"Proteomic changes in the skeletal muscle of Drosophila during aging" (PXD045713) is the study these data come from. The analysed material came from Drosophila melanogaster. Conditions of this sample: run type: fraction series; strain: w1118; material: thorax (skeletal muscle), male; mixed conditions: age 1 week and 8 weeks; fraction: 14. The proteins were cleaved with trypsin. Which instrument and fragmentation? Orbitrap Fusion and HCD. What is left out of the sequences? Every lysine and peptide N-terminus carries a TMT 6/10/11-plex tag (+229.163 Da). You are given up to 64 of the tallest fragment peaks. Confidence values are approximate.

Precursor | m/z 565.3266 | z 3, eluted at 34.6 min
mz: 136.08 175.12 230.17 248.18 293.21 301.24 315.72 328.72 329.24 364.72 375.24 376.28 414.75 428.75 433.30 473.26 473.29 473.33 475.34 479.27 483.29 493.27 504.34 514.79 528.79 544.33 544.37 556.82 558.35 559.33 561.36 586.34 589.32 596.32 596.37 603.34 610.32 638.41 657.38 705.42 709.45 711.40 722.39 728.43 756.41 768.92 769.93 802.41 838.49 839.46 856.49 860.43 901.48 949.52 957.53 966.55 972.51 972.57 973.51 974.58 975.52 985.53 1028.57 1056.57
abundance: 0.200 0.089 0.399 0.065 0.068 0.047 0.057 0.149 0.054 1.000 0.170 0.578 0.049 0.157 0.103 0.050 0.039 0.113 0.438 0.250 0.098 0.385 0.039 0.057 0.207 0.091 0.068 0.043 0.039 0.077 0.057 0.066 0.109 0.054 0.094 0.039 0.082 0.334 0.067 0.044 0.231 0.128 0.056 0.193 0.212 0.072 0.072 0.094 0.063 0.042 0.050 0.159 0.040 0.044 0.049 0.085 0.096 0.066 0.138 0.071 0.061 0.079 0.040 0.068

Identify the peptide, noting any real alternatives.
RGGLDQEAYVK
Match confidence: 0.99

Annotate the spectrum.
136.08 immonium Y, 230.17 cleaved tag, 364.72 b5 2+, 376.28 y1, 428.75 b6 2+, 475.34 y2, 483.29 b3-NH3, 493.27 b7 2+, 528.79 b8 2+, 559.33 parent-H2O 3+, 589.32 y8-NH3 2+, 596.37 b4-NH3, 610.32 b9 2+, 638.41 y3, 709.45 y4, 711.40 b5-NH3, 728.43 b5, 838.49 y5, 839.46 b6-NH3, 856.49 b6, 949.52 y6-NH3, 957.53 a7, 966.55 y6, 985.53 b7, 1028.57 a8, 1056.57 b8
Looks chimeric with: VGSAPDLSR, 2+, precursor 565.82. Ions: 175.12 y1, 375.24 y3, 473.29 b3, 544.33 b4, 756.41 b6, 802.41 y8